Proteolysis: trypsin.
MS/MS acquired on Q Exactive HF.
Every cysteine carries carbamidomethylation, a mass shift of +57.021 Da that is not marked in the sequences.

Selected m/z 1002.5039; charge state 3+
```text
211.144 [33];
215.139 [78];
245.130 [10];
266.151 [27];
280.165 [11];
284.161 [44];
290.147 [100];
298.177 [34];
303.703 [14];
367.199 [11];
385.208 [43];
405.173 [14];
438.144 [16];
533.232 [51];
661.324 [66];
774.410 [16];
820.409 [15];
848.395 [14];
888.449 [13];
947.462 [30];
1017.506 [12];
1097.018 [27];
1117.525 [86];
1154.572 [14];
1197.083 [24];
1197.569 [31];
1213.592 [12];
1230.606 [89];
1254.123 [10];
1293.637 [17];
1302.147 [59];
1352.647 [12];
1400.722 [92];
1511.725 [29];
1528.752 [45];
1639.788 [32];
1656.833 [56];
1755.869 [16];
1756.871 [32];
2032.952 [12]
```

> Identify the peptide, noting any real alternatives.
LTSTPLSLCNYVQQGIIDNNIKQDDR (prob. 0.99)

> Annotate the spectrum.
PL internal = 211.144, b2 = 215.139, PLS-18 internal = 280.165, b3-18 = 284.161, y2 = 290.147, PLS internal = 298.177, b4-18 = 385.208, y3 = 405.173, CNY internal = 438.144, y4 = 533.232, y5 = 661.324, y6 = 774.410, y14-17^2 = 820.409, y7 = 888.449, y18^2 = 1097.018, y9 = 1117.525, y20^2 = 1197.083, y10-17 = 1213.592, y10 = 1230.606, y22-17^2 = 1293.637, y22^2 = 1302.147, y12 = 1400.722, y13-17 = 1511.725, y13 = 1528.752, y14-17 = 1639.788, y14 = 1656.833

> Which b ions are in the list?
b2.

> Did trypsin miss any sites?
1 found, after K22.